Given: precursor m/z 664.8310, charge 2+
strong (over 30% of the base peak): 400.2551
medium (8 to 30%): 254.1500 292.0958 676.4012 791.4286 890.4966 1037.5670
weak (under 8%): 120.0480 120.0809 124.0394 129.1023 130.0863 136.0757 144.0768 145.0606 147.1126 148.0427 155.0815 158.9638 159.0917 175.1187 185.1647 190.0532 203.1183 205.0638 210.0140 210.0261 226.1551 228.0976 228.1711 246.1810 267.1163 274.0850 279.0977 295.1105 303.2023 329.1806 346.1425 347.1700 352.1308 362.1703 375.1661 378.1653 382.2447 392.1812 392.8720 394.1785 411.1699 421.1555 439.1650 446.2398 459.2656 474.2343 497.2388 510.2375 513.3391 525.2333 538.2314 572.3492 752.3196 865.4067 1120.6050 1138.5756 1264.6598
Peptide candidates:
1) SGM[Oxidation]FVDYIPGVK: confident
Calculated monoisotopic mass: 1327.6482 Da
Error: -0.6 ppm
Bonds covered: 10 of 11
Protein: Uncharacterized protein (NCAV_1336, A0A2K5AS89)
Organism: Candidatus Nitrosocaldus
Observed mass: 1327.647 Da
Assignments: 120.0809 is imm(F), 129.1023 is y_1-H2O, 130.0863 is y_1-NH3, 136.0757 is imm(Y), 145.0606 is b_2, 147.1126 is y_1, 155.0815 is int. PG, 205.0638 is int. GM[Oxidation], 228.0976 is b_3-CH4SO, 228.1711 is y_2-H2O, 246.1810 is y_2, 254.1500 is int. PGV, 267.1163 is int. M[Oxidation]F-CO, 274.0850 is b_3-H2O, 279.0977 is int. DY, 292.0958 is b_3, 295.1105 is int. M[Oxidation]F, 303.2023 is y_3, 352.1308 is int. GM[Oxidation]F, 362.1703 is int. FVD, 375.1661 is b_4-CH4SO, 378.1653 is int. VDY, 382.2447 is y_4-H2O, 392.1812 is int. DYI, 394.1785 is int. M[Oxidation]FV, 400.2551 is y_4, 411.1699 is a_4, 421.1555 is b_4-H2O, 439.1650 is b_4, 474.2343 is b_5-CH4SO, 510.2375 is a_5, 513.3391 is y_5, 525.2333 is int. FVDY, 538.2314 is b_5, 676.4012 is y_6, 752.3196 is b_7-CH4SO, 791.4286 is y_7, 865.4067 is b_8-CH4SO, 890.4966 is y_8, 1037.5670 is y_9, 1120.6050 is y_10-CH4SO

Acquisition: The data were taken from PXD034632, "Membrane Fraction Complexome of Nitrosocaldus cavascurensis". The sample material stems from Candidatus Nitrosocaldus cavascurensis. Sample details: material: cell membrane fraction; medium: freshwater medium with 1 mM ammonium chloride and 1 mM pyruvate; setting: bioreactor batch culture at 68 °C, pH 7.0; extract: n-dodecyl-beta-D-maltoside solubilized membrane proteins, blue-native PAGE gel bands. The proteins underwent trypsin digestion. Spectrometer: Q Exactive HF. Charge deconvolution was applied to those fragments whose charge was readable.